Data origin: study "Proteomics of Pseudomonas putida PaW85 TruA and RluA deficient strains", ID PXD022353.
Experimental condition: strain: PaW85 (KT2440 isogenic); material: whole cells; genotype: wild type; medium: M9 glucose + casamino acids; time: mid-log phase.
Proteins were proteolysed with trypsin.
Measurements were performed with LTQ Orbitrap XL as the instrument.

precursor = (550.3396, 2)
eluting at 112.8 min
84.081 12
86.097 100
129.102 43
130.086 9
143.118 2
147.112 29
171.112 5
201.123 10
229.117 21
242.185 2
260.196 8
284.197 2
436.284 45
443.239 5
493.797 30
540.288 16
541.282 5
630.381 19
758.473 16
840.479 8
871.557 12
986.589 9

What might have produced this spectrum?
IDLKEQLLK - very high, 99%

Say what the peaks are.
84.08 (immonium K-NH3), 86.10 (immonium L/I), 129.10 (y1-H2O), 130.09 (y1-NH3), 147.11 (y1), 201.12 (a2), 229.12 (b2), 242.19 (y2-H2O), 260.20 (y2), 436.28 (y7^2), 493.80 (y8^2), 630.38 (y5), 758.47 (y6), 840.48 (b7), 871.56 (y7), 986.59 (y8)

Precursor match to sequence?
With a calculated m/z of 550.3397, the error comes to -0.2 ppm.